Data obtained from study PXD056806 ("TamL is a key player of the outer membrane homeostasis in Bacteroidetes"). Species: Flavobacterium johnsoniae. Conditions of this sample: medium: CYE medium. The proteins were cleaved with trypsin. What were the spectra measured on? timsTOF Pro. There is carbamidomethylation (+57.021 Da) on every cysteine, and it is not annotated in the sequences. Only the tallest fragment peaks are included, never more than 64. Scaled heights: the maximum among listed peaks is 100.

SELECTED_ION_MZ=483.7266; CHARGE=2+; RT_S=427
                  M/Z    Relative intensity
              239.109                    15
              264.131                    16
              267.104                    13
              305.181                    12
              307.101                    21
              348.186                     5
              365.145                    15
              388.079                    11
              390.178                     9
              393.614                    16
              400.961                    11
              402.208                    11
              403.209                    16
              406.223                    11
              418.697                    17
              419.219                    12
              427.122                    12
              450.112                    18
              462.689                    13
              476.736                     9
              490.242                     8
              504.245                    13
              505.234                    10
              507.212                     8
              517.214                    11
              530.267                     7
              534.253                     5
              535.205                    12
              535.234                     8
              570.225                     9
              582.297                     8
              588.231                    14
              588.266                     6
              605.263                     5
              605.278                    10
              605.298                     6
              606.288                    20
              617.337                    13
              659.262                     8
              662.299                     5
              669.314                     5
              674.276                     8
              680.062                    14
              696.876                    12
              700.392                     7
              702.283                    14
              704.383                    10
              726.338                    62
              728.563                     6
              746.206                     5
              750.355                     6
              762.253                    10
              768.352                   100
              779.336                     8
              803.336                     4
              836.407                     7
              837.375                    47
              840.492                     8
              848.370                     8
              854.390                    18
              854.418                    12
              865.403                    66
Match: TPYADASNK
Confidence: 90%
PTMs: none
Chemical formula: C41H63N11O16
Monoisotopic mass: 965.4454 Da
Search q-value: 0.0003
Protein's organism: Flavobacterium johnsoniae
Measured neutral mass: 965.439 Da
Annotated peaks: 348.186 (y3); 419.219 (y4); 534.253 (y5); 588.266 (y6-NH3); 605.298 (y6); 750.355 (y7-H2O); 768.352 (y7); 848.370 (y8-NH3); 865.403 (y8)